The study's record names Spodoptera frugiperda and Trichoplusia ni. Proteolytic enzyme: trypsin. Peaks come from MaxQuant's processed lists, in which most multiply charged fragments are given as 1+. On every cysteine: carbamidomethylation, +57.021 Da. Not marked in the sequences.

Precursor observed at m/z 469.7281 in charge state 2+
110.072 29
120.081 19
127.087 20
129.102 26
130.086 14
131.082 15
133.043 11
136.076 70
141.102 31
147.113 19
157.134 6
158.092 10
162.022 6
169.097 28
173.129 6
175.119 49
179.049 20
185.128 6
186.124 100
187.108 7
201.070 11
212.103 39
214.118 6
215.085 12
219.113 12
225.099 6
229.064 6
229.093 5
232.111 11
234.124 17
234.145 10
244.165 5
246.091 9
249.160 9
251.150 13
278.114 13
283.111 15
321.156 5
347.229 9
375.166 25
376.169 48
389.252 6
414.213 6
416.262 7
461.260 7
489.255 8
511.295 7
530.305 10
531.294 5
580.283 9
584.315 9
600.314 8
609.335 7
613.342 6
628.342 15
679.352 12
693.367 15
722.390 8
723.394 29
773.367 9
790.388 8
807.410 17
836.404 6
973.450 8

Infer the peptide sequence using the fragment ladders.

From precursor m/z 469.7281 and charge 2+, the neutral mass comes to 937.442 Da.

With water plus a proton (19.018) as the starting point, the y ladder from the C-terminus reads:
y1 175.119: +156.101 = R
y3 416.262: +241.143 = a gap that could be L/I + Q
y4 530.305: +114.043 = N
y5 693.367: +163.062 = Y
y6 807.410: +114.043 = N
From: last y ion; to: whole peptide (MH+); difference: 131.04 = M

Partial sequence: MNYN{241.143}R.

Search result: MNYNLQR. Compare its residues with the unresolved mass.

LQ weighs 241.143, for the gap of 241.143.
Its calculated mass is 937.444 Da, and the precursor gives 937.442.

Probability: 99%
Annotation: Imm-Y 136.076 | y1-NH3 158.092 | y1 175.119 | b2-NH3 229.064 | b2 246.091 | y3 416.262 | y4 530.305 | y5 693.367 | y6-NH3 790.388 | y6 807.410